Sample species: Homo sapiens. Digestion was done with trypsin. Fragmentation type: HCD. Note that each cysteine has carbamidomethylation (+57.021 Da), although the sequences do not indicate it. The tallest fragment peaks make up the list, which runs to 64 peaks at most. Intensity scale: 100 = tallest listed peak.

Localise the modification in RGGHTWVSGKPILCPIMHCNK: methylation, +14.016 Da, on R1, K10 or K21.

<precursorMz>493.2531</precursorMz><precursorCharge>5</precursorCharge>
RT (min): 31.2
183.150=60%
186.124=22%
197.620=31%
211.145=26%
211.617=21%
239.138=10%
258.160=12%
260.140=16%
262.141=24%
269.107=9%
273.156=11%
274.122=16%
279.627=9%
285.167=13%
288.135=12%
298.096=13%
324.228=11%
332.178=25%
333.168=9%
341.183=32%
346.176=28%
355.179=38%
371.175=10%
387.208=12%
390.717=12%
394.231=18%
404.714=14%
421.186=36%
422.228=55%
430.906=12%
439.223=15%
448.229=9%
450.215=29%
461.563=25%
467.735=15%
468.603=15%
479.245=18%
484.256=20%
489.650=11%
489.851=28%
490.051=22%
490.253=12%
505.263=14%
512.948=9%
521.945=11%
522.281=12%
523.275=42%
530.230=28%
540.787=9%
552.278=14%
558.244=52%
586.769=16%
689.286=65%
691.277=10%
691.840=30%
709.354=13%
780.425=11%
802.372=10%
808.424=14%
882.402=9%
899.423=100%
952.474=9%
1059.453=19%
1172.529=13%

Result: site R1, R(me)GGHTWVSGKPILCPIMHCNK. b6++ at 355.179, b4 at 422.228 and b5 at 523.275: consistent with R1, not with K10. When tested against b4 at 422.228, y5 at 689.286 and y7 at 899.423, the placement at R1 holds and the placement at K21 does not.

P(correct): 99%
Fragment annotation: 183.150: internal PI-CO; 186.124: internal GK; 211.145: internal PI; 211.617: b4++; 260.140: internal TW-CO; 262.141: b5++; 269.107: internal MH; 273.156: internal SGK; 274.122: internal LC; 279.627: y4++; 285.167: b3; 288.135: internal TW; 298.096: internal HC; 324.228: internal PIL; 346.176: b6-H2O++; 355.179: b6++; 371.175: internal LCP; 387.208: internal ILC; 394.231: a4; 404.714: b7++; 421.186: y3; 422.228: b4; 430.906: b12+++; 439.223: b8-H2O++; 448.229: b8++; 450.215: y7++; 461.563: y11+++; 467.735: b9-H2O++; 468.603: b13+++; 479.245: internal PIMH; 484.256: internal PILC; 489.650: precursor-H2O^5; 489.851: precursor-NH3^5; 490.051: precursor-NH3^5 isotope; 490.253: precursor-NH3^5 2nd isotope; 505.263: b5-H2O; 521.945: b14+++; 522.281: b14+++ isotope; 523.275: b5; 530.230: y8++; 540.787: b10++; 552.278: y14+++; 558.244: y4; 586.769: y9++; 689.286: y5; 691.840: y11++; 709.354: b6; 780.425: a7; 802.372: y6; 808.424: b7; 882.402: y7-NH3; 899.423: y7; 952.474: b9; 1059.453: y8; 1172.529: y9